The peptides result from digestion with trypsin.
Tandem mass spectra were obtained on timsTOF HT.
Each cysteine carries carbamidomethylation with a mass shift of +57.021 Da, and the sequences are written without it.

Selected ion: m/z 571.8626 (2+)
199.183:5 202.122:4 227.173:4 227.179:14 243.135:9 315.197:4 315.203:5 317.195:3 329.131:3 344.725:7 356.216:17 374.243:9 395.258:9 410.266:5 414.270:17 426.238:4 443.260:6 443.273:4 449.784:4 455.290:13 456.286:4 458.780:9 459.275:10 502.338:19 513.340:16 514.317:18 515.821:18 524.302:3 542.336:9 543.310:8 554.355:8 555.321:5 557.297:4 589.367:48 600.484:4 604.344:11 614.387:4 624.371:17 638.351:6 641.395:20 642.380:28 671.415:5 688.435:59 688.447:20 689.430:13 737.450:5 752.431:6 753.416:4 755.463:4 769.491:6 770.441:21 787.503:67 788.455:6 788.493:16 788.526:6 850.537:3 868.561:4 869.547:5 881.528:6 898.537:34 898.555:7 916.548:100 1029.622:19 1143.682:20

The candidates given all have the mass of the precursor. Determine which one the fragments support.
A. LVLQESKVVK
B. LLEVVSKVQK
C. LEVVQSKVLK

Select B (LLEVVSKVQK). Compare the matched b and y ions: 2 for A, 16 for B and 2 for C.

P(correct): 0.99
Annotated peaks: 374.24 = y3+, 502.34 = y4+, 589.37 = y5+, 688.44 = y6+, 344.73 = y6++, 787.50 = y7+, 916.55 = y8+, 458.78 = y8++, 1029.62 = y9+, 227.17 = b2+, 356.22 = b3+, 455.29 = b4+, 554.36 = b5+, 641.40 = b6+, 769.49 = b7+, 868.56 = b8+, 671.42 = y6-NH3+, 898.54 = y8-H2O+, 850.54 = b8-H2O+, 199.18 = a2+, 243.14 = int LE, 315.20 = int VSK, 414.27 = int VVSK, 443.26 = int SKVQ